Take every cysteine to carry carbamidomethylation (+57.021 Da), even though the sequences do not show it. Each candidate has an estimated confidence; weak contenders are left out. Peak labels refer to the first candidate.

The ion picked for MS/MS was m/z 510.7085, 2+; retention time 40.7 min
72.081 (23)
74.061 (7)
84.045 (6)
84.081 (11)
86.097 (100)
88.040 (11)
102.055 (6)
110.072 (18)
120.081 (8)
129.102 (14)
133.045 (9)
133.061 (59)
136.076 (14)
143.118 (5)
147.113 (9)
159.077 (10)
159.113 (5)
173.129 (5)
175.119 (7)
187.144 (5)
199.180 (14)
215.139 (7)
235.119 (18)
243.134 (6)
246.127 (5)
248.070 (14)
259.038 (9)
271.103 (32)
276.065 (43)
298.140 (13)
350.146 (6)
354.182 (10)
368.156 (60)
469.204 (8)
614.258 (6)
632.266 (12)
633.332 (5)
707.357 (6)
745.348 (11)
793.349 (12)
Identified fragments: y2 +HD = 271.103, y3 +P = 368.156, y4 +T = 469.204, y5 +Y = 632.266, y6 +L = 745.348, b2 +DC = 276.065, y3-H2O = 350.146, y5-H2O = 614.258, a1 = 88.040, a2 = 248.070, internal-PH = 235.119, immonium T = 74.061, immonium L/I = 86.097, immonium H = 110.072, immonium C(cam) = 133.045, immonium Y = 136.076
Best candidate: DCLYTPHD
Est. probability: 99%
Alternative assignments: none in contention
Formula: C43H61N11O16S | Theoretical neutral mass: 1019.4018 Da | Protein's organism: Giardia intestinalis | Observed mass: 1019.402 Da

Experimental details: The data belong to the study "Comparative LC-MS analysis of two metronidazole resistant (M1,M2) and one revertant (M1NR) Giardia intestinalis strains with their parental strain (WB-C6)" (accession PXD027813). In terms of species, the sample is from Giardia lamblia ATCC 50803. Conditions of this sample: material: trophozoite cells; medium: TYI-S-33; strain: WB-C6; genotype: parental, metronidazole sensitive. Enzyme: trypsin. For these measurements the instrument was Q Exactive Plus and fragmentation was done by HCD.